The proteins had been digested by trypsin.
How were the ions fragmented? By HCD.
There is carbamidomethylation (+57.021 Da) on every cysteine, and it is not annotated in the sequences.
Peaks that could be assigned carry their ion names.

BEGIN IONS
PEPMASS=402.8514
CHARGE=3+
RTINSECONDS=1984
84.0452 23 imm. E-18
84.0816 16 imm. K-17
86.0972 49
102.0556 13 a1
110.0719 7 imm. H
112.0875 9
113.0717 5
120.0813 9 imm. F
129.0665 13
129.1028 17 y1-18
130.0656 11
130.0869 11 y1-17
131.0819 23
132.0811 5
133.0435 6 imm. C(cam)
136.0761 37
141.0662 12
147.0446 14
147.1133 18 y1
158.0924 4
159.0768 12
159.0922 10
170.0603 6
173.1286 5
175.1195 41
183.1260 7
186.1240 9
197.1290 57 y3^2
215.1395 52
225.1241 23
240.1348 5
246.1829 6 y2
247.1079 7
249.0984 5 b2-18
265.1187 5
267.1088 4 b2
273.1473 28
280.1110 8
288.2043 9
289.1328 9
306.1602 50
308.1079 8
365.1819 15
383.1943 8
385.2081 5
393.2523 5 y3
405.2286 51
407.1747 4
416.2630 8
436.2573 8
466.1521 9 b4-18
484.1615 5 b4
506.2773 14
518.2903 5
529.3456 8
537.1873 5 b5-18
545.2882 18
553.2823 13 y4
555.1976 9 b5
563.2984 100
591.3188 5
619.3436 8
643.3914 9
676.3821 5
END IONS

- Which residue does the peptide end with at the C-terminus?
  That is lysine (K).

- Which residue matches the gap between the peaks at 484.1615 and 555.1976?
  Peak-to-peak difference 71.0361; matches alanine (A), residue mass 71.0371.

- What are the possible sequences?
  - EHCGAVCFVK	0.99

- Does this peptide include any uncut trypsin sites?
  None.

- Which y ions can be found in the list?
  y1, y2, y3 and y4.

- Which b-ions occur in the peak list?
  b2, b4 and b5.

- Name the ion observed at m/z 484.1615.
  The peak at m/z 484.1615 is the ion b4, which here means the first 4 residues (EHCG), charge 1+.